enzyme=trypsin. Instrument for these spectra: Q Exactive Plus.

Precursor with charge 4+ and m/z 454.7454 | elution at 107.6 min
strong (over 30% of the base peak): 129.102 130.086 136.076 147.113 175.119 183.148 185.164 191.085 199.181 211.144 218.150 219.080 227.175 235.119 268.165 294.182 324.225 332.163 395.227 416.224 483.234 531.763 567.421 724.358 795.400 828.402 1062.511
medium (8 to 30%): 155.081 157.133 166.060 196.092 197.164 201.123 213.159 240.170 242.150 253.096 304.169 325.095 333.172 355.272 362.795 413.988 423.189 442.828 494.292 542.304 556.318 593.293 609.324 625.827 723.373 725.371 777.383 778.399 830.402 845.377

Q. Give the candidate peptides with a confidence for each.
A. M[+15.9949]AIPLLVPHMNLHDAK (prob. 0.99)

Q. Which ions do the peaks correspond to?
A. 147.113 y1 | 218.150 y2 | 828.402 y7 | 483.234 y8^2+ | 1062.511 y9 | 531.763 y9^2+ | 219.080 b2 | 332.163 b3 | 542.304 b5 | 129.102 y1-H2O | 130.086 y1-NH3 | 201.123 y2-NH3 | 155.081 b2-CH4SO | 268.165 b3-CH4SO | 191.085 a2 | 304.169 a3 | 324.225 IPL internal

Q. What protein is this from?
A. Trans-cinnamate 4-monooxygenase (CYP73A5, P92994), residues 369 to 384 (not unique: other genes encoding it, 3).

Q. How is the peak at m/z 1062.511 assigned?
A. m/z 1062.511 is y9: the last 9 residues (PHMNLHDAK), charge 1+.

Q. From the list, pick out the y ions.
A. y1, y2, y7, y8 and y9.

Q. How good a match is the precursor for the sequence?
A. From the calculated m/z, 454.7457, an error of -0.6 ppm follows.